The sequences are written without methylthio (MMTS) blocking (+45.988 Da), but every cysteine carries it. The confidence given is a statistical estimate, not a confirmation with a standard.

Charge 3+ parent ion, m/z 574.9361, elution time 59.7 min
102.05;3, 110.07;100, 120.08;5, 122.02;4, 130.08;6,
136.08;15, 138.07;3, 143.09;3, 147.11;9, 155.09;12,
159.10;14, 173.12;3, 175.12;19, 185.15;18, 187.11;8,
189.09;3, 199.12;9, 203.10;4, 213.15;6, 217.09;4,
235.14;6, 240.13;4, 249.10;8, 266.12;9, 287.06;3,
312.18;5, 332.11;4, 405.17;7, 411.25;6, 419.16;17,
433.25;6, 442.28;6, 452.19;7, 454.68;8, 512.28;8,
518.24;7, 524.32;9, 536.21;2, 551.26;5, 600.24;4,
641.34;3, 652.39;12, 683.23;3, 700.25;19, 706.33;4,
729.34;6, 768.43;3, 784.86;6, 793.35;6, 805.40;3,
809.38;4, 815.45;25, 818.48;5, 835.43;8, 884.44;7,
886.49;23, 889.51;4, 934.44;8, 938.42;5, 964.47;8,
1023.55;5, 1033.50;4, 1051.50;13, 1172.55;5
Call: HQADVCHAYQIVHR (confidence 0.99)
Mods: only the fixed ones | Chemical formula: C73H111N25O20S2 | Calculated monoisotopic mass: 1721.7879 Da | Cleavages seen: 11 of 13 | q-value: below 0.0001 | From protein: Legumain (LGMN, A0A8V0YSF6) | Position in protein: 45-58 | Measured neutral mass: 1721.786 Da | Stretches of unproven order: H1-Q2, A3-D4
Fragment ions: 110.07 [imm. H], 815.45 [y6], 886.49 [y7], 700.25 [b6], 175.12 [y1], 419.16 [b7^2], 136.08 [imm. Y], 652.39 [y5], 266.12 [b2], 454.68 [b8^2], 512.28 [y8^2], 249.10 [b2-NH3], 452.19 [b4], 729.34 [y12^2], 411.25 [y3], 784.86 [y13-NH3^2], 312.18 [y2], 551.26 [b5], 1023.55 [y8], 1172.55 [y9], 600.24 [b10^2], 287.06 [int CH], 683.23 [b6-NH3], 536.21 [b9^2]

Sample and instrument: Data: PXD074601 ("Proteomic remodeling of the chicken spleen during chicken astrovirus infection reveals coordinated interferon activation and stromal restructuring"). The sample was prepared from Gallus gallus. The sample: strain: specific-pathogen-free White Leghorn; material: spleen; time: 4 days post-infection. Protein digestion was performed with trypsin. The peptides were measured on Q Exactive.